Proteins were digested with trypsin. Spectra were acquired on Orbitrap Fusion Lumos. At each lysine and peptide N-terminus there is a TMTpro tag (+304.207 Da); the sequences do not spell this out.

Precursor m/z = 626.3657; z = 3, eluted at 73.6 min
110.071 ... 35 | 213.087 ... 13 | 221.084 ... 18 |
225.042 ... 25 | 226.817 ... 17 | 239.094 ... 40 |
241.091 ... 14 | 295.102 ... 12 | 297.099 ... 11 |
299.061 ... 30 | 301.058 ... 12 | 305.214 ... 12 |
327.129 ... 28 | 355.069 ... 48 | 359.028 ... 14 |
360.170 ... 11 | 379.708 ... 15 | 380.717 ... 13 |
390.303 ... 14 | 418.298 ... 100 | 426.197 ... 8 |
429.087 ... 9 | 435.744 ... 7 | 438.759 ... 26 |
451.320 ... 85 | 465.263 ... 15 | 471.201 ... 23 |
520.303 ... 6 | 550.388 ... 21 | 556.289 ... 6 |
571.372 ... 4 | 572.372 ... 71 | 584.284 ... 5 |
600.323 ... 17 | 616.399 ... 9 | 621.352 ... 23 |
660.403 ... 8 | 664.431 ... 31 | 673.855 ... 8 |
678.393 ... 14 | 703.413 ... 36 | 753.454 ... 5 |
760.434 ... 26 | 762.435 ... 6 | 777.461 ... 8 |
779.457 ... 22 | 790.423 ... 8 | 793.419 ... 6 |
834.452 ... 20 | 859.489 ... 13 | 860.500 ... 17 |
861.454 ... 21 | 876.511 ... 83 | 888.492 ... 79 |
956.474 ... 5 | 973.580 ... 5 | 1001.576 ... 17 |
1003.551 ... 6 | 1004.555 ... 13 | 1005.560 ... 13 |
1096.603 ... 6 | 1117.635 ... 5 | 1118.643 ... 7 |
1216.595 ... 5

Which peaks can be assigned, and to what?
451.320 -> y1, 550.388 -> y2, 664.431 -> y3, 779.457 -> y4, 876.511 -> y5, 438.759 -> y5++, 418.298 -> b1, 572.372 -> b3, 703.413 -> b4, 760.434 -> b5, 888.492 -> b6, 1001.576 -> b7, 762.435 -> y4-NH3, 859.489 -> y5-NH3, 390.303 -> a1, 860.500 -> a6, 973.580 -> a7, 213.087 -> int PD, 327.129 -> int PDN, 426.197 -> int PDNV, 471.201 -> int PGMGQ, 584.284 -> int PGMGQI, 305.214 -> cleaved tag

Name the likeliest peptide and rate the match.
LPGMGQIPDNVK
Estimated confidence: near certain, 99%